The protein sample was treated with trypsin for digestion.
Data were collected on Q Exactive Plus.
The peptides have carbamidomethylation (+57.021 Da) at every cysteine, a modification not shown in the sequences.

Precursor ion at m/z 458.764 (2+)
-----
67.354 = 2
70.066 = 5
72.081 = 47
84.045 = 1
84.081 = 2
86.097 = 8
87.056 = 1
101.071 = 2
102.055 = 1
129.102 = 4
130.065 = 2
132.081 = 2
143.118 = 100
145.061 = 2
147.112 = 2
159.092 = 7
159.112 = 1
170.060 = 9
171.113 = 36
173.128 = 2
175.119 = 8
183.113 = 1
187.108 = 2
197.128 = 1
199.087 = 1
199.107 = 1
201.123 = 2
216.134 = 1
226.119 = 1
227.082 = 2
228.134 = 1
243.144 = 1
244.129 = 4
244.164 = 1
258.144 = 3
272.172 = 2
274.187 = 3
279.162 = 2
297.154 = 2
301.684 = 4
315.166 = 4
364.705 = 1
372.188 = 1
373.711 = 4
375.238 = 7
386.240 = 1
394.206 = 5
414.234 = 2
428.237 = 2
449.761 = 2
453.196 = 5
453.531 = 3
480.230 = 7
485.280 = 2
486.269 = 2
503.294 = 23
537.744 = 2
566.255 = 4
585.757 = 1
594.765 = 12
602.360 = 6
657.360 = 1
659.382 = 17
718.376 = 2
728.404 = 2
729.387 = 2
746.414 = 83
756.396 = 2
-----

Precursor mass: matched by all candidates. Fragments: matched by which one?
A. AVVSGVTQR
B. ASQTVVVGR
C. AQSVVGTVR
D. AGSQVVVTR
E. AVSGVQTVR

Candidate E, AVSGVQTVR. Count the b and y ions that match: 6 for A, 1 for B, 4 for C, 2 for D and 13 for E.

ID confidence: 99%
Labelled peaks: a2 = 143.118; y7 = 746.414; Imm-V = 72.081; b2 = 171.113; y4 = 503.294; y6 = 659.382; y1 = 175.119; y3 = 375.238; y5 = 602.360; int VSG = 244.129; b4 = 315.166; y7²⁺ = 373.711; y5²⁺ = 301.684; b3 = 258.144; y2 = 274.187; y7-H2O = 728.404; int TV = 201.123; b4-H2O = 297.154; y4-NH3 = 486.269; b5 = 414.234; y4-H2O = 485.280; y7-NH3 = 729.387; int VS = 187.108; Imm-Q = 101.071; int SG = 145.061; int TV-CO = 173.128; p-H2O²⁺ = 449.761; y7-H2O²⁺ = 364.705; Imm-Q-NH3 = 84.045; int VSG-H2O = 226.119; int TV-H2O = 183.113; int VQ = 228.134; int SGVQ = 372.188; y4-H2O²⁺ = 243.144; int VS-CO = 159.112; a5 = 386.240